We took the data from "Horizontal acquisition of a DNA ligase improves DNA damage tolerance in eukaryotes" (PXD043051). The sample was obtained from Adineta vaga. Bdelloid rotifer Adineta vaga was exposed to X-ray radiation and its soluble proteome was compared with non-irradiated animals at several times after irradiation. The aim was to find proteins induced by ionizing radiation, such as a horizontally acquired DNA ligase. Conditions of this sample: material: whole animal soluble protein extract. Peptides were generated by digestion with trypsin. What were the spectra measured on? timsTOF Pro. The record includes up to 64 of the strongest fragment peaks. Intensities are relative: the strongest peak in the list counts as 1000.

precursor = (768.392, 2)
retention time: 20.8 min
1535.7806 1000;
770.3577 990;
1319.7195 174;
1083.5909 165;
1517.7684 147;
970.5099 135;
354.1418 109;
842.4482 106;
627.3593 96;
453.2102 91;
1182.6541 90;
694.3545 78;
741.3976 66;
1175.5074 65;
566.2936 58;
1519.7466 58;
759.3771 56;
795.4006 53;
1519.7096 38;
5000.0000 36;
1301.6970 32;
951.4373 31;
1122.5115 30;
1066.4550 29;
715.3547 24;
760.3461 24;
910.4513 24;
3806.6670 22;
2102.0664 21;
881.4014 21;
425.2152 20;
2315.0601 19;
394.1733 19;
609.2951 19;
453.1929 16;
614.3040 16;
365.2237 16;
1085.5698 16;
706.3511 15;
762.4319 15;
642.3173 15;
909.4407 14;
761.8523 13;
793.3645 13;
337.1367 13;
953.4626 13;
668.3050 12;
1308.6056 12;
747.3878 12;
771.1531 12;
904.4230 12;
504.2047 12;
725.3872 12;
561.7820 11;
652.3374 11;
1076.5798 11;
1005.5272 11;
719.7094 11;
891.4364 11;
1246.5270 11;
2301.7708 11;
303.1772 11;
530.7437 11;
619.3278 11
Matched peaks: y11+ 1319.7195, y9+ 1083.5909, y8+ 970.5099, b3+ 354.1418, y7+ 842.4482, y5+ 627.3593, b4+ 453.2102, y10+ 1182.6541, b6+ 694.3545, y6+ 741.3976, b5+ 566.2936, b7+ 795.4006, y11-H2O+ 1301.6970, a4+ 425.2152, b8+ 909.4407, b8-H2O+ 891.4364, y2+ 303.1772
Putative IDs:
#1 SEHVLQTNPNIQR (90%)
Modifications: none
Molecular formula: C64H106N22O22
Monoisotopic mass: 1534.7852 Da
Matched intensity: 30%
Order not fixed by the main ion series: S1-E2, P9-I11, Q12-R13